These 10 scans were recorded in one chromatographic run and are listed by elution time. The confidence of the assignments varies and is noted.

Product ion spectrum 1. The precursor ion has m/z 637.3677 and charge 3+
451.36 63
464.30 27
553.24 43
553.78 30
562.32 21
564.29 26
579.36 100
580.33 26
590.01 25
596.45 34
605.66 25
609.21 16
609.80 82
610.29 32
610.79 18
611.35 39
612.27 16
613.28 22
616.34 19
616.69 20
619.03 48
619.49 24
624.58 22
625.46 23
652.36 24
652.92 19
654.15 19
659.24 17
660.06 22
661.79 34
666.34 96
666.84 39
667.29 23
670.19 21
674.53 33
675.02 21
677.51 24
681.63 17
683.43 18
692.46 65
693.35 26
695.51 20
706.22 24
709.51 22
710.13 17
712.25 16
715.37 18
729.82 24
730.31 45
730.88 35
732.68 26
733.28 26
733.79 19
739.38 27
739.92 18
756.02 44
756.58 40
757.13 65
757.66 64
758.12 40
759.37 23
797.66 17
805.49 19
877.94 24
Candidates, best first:
1. (+304.21)-YGPHSVC(+57.02)LIQK(+304.21), almost certain, 99%
Mods: a TMTpro tag on the N-terminus, carbamidomethylation on C7 and a TMTpro tag on K11 | Monoisotopic mass: 1909.0741 Da | Mass error: +3.8 ppm | Matched intensity: 28% | Bond coverage: 5 of 10 | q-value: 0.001
Fragment annotation: 451.36: y1+ | 553.24: b7++ | 579.36: y2+ | 580.33: y2+ M+1 | 609.80: b8++ | 666.34: b9++ | 692.46: y3+ | 730.31: b10++ | 759.37: b4+ | 805.49: y4+

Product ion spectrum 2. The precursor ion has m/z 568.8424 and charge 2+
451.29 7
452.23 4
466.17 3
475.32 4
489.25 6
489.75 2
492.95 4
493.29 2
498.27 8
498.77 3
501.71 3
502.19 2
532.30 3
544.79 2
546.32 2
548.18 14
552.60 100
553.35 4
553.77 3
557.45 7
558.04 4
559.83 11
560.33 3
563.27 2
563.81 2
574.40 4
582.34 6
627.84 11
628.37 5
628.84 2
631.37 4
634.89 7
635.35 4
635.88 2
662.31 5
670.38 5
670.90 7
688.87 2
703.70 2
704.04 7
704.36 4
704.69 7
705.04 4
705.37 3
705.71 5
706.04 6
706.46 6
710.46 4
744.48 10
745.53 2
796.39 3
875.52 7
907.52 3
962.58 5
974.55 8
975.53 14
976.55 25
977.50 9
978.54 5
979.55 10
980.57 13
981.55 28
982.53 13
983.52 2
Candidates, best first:
1. (+304.21)-GIVGLMSR, highly likely, 90%
Mods: a TMTpro tag on the N-terminus | Monoisotopic mass: 1135.6708 Da | Mass error: -0.5 ppm | Matched intensity: 11% | Bond coverage: 6 of 7 | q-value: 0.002
Fragment annotation: 475.32: b2+ | 559.83: prec-H2O++ | 563.27: y5+ | 574.40: b3+ | 631.37: b4+ | 662.31: y6+ | 744.48: b5+ | 745.53: b5+ M+1 | 875.52: b6+ | 962.58: b7+

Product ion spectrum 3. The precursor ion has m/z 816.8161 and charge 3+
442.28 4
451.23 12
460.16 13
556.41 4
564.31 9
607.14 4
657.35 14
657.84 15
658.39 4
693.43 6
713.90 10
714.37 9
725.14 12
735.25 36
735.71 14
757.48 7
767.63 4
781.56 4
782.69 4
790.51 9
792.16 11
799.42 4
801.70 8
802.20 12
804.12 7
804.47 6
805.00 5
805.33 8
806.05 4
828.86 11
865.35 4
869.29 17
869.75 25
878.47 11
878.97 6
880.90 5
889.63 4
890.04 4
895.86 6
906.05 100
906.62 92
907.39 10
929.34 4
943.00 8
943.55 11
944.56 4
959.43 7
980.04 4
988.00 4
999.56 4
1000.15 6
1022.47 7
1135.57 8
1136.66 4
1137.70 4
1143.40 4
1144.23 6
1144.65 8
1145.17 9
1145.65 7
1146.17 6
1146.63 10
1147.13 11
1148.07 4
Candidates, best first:
1. (+304.21)-K(+304.21)AGVFSDLSNQELK(+304.21), almost certain, 99%
Mods: a TMTpro tag on the N-terminus, a TMTpro tag on K1 and a TMTpro tag on K14 | Monoisotopic mass: 2447.4206 Da | Mass error: +2.4 ppm | Matched intensity: 16% | Bond coverage: 6 of 13 | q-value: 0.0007
Fragment annotation: 451.23: y1+ | 564.31: y2+ | 657.84: b7++ | 693.43: y3+ | 713.90: b8++ | 757.48: b9++ | 790.51: b2-H2O+ | 878.47: b11++ | 943.00: b12++ | 999.56: b13++ | 1022.47: y6+ | 1135.57: y7+ | 1136.66: y7+ M+1

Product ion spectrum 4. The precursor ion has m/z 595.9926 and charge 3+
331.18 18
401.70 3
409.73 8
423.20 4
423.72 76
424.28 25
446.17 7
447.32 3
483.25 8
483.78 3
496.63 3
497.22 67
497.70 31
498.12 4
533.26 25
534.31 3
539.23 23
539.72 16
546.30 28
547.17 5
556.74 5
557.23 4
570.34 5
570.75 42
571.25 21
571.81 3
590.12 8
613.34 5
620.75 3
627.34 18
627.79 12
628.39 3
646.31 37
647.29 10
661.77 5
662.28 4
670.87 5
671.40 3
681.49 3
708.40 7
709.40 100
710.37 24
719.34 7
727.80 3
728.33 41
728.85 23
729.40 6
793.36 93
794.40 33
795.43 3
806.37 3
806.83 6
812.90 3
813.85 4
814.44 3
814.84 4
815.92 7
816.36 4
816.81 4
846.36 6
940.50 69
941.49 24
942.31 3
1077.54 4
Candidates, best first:
1. (+304.21)-AAVYHFFISDGVR, almost certain, 99%
Mods: a TMTpro tag on the N-terminus | Monoisotopic mass: 1784.9534 Da | Mass error: +1.4 ppm | Matched intensity: 74% | Bond coverage: 9 of 12 | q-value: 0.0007
Fragment annotation: 331.18: y3+ | 423.72: b5++ | 446.17: y4+ | 497.22: b6++ | 533.26: y5+ | 534.31: y5+ M+1 | 539.23: y9++ | 546.30: b3+ | 547.17: b3+ M+1 | 570.75: b7++ | 590.12: prec-H2O+++ | 620.75: y10++ | 627.34: b8++ | 646.31: y6+ | 647.29: y6+ M+1 | 709.40: b4+ | 710.37: b4+ M+1 | 728.33: b10++ | 793.36: y7+ | 794.40: y7+ M+1 | 806.37: b12++ | 846.36: b5+ | 940.50: y8+ | 941.49: y8+ M+1 | 1077.54: y9+

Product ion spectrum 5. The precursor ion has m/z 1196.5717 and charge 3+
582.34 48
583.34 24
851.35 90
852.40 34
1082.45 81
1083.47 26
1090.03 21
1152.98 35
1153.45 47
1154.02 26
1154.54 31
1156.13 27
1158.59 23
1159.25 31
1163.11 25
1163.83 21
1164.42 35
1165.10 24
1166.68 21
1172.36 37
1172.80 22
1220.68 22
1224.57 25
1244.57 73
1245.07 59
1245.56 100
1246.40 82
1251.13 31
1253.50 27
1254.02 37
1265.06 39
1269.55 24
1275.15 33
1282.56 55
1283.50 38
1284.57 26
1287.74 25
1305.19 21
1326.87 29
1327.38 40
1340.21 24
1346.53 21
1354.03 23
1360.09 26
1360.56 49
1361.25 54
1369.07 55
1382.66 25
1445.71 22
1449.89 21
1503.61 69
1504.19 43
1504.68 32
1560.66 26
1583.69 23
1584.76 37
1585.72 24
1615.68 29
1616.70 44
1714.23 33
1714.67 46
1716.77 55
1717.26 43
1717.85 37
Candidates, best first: unidentified

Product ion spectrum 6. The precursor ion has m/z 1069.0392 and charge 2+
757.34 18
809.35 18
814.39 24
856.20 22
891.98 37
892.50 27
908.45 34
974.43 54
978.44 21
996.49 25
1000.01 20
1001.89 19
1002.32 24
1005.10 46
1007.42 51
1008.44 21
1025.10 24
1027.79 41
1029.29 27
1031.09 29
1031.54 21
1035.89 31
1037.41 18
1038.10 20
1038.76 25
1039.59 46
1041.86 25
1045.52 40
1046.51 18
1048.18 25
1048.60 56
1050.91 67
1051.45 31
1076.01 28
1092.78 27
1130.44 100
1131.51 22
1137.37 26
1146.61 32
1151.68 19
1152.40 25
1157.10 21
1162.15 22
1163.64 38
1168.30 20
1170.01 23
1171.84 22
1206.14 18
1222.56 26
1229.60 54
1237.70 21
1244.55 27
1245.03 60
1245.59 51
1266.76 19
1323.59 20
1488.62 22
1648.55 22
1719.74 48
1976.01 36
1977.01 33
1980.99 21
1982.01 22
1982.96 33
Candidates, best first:
1. (+304.21)-LAC(+57.02)C(+57.02)VVGVC(+57.02)GPGLWER, almost certain, 99%
Mods: a TMTpro tag on the N-terminus, carbamidomethylation on C3, carbamidomethylation on C4 and carbamidomethylation on C9 | Monoisotopic mass: 2136.0603 Da | Mass error: +1.7 ppm | Matched intensity: 27% | Bond coverage: 8 of 15 | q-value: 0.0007 | Species: Macaca mulatta
Fragment annotation: 757.34: y6+ | 809.35: b4+ | 814.39: y7+ | 908.45: b5+ | 974.43: y8+ | 1007.42: b6+ | 1008.44: b6+ M+1 | 1130.44: y10+ | 1131.51: y10+ M+1 | 1163.64: b8+ | 1229.60: y11+ | 1323.59: b9+ | 1488.62: y13+ | 1719.74: y15+

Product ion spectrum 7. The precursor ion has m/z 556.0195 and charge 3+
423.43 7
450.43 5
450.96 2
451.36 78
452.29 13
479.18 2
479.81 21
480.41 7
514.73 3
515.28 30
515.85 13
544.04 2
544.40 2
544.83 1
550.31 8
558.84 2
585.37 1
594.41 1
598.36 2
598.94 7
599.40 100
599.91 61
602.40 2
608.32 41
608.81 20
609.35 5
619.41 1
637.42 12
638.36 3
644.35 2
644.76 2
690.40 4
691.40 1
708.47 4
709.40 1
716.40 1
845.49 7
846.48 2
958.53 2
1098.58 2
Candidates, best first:
1. (+304.21)-ALLNELASVK(+304.21), almost certain, 99%
Mods: a TMTpro tag on the N-terminus and a TMTpro tag on K10 | Monoisotopic mass: 1665.0322 Da | Mass error: +2.7 ppm | Matched intensity: 68% | Bond coverage: 4 of 9 | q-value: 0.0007
Fragment annotation: 423.43: b5++ | 451.36: y1+ | 452.29: y1+ M+1 | 479.81: b6++ | 515.28: b7++ | 599.40: b9-H2O++ | 608.32: b9++ | 637.42: y3+ | 638.36: y3+ M+1 | 690.40: y4-H2O+ | 691.40: y4-H2O+ M+1 | 708.47: y4+ | 709.40: y4+ M+1 | 845.49: b5+ | 846.48: b5+ M+1

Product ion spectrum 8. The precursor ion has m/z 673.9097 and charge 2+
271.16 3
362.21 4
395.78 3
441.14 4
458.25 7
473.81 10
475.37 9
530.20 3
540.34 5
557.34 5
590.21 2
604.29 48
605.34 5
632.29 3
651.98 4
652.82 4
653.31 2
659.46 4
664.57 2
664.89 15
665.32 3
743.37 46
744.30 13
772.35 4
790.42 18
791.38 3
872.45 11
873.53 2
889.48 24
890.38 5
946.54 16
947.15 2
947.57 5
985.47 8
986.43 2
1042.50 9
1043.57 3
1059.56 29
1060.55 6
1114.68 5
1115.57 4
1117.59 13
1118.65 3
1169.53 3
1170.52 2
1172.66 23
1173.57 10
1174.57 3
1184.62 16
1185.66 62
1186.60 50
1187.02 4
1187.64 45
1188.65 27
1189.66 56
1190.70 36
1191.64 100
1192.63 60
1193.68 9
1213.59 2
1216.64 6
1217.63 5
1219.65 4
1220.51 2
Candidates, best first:
1. (+304.21)-GLEWVGLIR, almost certain, 99%
Mods: a TMTpro tag on the N-terminus | Monoisotopic mass: 1345.8043 Da | Mass error: +0.4 ppm | Matched intensity: 37% | Bond coverage: 8 of 8 | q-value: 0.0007
Fragment annotation: 271.16: y2-NH3+ | 362.21: b1+ | 458.25: y4+ | 475.37: b2+ | 540.34: y5-NH3+ | 557.34: y5+ | 604.29: b3+ | 605.34: b3+ M+1 | 664.89: prec-H2O++ | 743.37: y6+ | 744.30: y6+ M+1 | 772.35: b4-H2O+ | 790.42: b4+ | 791.38: b4+ M+1 | 872.45: y7+ | 873.53: y7+ M+1 | 889.48: b5+ | 890.38: b5+ M+1 | 946.54: b6+ | 985.47: y8+ | 986.43: y8+ M+1 | 1042.50: b7-NH3+ | 1043.57: b7-NH3+ M+1 | 1059.56: b7+ | 1060.55: b7+ M+1 | 1172.66: b8+ | 1173.57: b8+ M+1

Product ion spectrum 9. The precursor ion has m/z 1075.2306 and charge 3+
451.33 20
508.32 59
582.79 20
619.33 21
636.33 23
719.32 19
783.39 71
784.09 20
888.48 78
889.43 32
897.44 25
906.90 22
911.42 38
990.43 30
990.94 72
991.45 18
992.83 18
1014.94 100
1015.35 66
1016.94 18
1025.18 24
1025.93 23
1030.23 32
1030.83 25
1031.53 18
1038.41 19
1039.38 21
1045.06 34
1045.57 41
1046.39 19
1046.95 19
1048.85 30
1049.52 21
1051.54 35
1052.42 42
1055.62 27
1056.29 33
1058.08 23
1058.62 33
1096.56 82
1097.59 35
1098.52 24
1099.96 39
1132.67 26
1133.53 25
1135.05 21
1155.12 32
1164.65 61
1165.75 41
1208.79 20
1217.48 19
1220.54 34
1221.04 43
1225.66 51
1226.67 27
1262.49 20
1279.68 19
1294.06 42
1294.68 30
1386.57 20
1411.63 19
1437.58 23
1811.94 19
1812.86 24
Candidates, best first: unassigned

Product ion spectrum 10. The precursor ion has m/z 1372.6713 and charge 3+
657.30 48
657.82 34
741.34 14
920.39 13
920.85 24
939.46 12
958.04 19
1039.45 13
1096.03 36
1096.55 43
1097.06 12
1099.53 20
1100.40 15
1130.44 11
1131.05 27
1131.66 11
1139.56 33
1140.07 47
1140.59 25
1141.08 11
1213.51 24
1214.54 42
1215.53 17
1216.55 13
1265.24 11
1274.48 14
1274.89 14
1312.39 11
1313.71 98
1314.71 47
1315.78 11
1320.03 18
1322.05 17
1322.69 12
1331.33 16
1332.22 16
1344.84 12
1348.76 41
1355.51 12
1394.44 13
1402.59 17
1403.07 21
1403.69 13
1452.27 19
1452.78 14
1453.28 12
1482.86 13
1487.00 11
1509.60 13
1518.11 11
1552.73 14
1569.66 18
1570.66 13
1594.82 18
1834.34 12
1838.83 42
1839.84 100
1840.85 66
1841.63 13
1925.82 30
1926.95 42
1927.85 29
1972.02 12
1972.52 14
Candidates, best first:
1. (+304.21)-K(+304.21)FWQDPALC(+57.02)C(+57.02)YLSPGDEQVNC(+57.02)FNINYLR, highly likely, 90%
Mods: a TMTpro tag on the N-terminus, a TMTpro tag on K1, carbamidomethylation on C9, carbamidomethylation on C10 and carbamidomethylation on C21 | Monoisotopic mass: 4114.9989 Da | Mass error: -1.7 ppm | Matched intensity: 44% | Bond coverage: 12 of 27 | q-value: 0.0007 | Species: Macaca mulatta
Fragment annotation: 657.82: b5++ | 741.34: b7++ | 920.39: y15++ | 939.46: y7+ | 958.04: b10++ | 1039.45: b11++ | 1096.55: b12++ | 1099.53: y8+ | 1100.40: y8+ M+1 | 1140.07: b13++ | 1213.51: y9+ | 1265.24: b16-H2O++ | 1274.48: b16++ | 1313.71: b5+ | 1314.71: b5+ M+1 | 1403.07: b18++ | 1452.27: b19++ | 1509.60: b20++ | 1552.73: y12-NH3+ | 1569.66: y12+ | 1570.66: y12+ M+1 | 1594.82: b8+ | 1838.83: y15+ | 1925.82: y16+ | 1926.95: y16+ M+1

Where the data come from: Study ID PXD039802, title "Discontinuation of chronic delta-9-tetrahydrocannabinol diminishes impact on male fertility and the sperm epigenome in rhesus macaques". This one is from Macaca mulatta. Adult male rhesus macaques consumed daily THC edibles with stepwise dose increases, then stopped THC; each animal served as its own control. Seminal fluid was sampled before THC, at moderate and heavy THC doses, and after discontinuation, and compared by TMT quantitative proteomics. Recorded for this sample: run type: fraction series; material: seminal fluid; mixed conditions: pre-THC, moderate THC, heavy THC and post-discontinuation samples plus pooled reference. Proteins were proteolysed with trypsin. Source instrument: Orbitrap Fusion. The fragment scans are low resolution (about ±0.5 m/z).